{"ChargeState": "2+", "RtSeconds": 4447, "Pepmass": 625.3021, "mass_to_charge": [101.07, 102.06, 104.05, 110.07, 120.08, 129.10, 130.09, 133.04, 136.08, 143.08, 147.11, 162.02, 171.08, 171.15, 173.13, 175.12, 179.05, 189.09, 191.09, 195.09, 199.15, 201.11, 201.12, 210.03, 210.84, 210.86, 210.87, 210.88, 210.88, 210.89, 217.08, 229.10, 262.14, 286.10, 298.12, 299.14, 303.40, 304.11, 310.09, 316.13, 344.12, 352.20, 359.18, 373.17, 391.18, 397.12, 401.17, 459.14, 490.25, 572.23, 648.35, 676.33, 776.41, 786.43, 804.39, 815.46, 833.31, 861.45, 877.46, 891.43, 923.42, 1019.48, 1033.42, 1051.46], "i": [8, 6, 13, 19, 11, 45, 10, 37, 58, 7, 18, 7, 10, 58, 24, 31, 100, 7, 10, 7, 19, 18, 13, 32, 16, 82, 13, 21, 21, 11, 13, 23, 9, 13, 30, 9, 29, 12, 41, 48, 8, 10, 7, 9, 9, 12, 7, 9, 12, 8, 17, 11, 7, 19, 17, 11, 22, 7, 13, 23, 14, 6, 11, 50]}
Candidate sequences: {"VVC(cam)SGAWVEDK": 0.99}
Elemental formula: C54H84N14O18S; Share of listed intensity explained: 27%; Protein: Trehalose 6-phosphate phosphatase (Tppl, Q9VM18); Organism: Drosophila melanogaster; Precursor neutral mass: 1248.590 Da
Peak labels:
mz,ion
102.06,imm(E)
129.10,y1-18
130.09,y1-17
133.04,imm(C(cam))
147.11,y1
171.15,a2
199.15,b2
262.14,y2
359.18,b3
373.17,y3-18
391.18,y3
490.25,y4
676.33,y5
804.39,y7
891.43,y8
1051.46,y9

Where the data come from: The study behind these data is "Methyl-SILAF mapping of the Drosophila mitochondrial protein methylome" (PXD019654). The sample was taken from Drosophila melanogaster. Proteins were digested with trypsin. Fragment ions were generated by HCD.